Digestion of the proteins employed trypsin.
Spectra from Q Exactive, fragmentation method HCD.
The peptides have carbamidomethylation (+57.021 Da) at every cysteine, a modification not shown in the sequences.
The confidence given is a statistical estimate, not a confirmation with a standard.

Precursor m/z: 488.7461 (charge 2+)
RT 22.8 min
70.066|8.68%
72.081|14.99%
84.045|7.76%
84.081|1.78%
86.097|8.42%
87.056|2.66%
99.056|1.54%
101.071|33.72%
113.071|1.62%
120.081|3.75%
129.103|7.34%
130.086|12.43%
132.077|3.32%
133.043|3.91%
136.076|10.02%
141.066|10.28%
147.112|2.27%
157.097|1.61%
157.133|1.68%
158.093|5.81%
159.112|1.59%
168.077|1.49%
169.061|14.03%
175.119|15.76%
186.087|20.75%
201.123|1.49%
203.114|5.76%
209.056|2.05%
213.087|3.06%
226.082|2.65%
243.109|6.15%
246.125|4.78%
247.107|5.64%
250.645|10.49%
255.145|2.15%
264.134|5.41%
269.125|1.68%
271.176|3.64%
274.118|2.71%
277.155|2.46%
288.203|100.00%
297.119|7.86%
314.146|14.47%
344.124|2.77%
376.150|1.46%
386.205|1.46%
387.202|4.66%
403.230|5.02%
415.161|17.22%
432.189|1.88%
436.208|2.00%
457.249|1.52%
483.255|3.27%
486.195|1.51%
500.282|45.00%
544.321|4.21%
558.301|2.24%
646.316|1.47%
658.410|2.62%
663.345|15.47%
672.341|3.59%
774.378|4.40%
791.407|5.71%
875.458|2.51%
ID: ANQYPDLR
Reliability: 0.99
Modifications: none
Monoisotopic mass: 975.4774 Da
Measured neutral mass: 975.478 Da
Order not shown by the fragments: A1-N2
Assigned peaks:
175.119: y1
288.203: y2
403.230: y3
500.282: y4
250.645: y4++
663.345: y5
791.407: y6
186.087: b2
314.146: b3
271.176: y2-NH3
386.205: y3-NH3
483.255: y4-NH3
646.316: y5-NH3
774.378: y6-NH3
387.202: y6-H2O++
168.077: b2-H2O
169.061: b2-NH3
297.119: b3-NH3
158.093: a2
213.087: internal PD
243.109: internal NQ
376.150: internal YPD
70.066: Imm-P
84.045: Imm-Q-NH3
86.097: Imm-L/I
87.056: Imm-N
101.071: Imm-Q
136.076: Imm-Y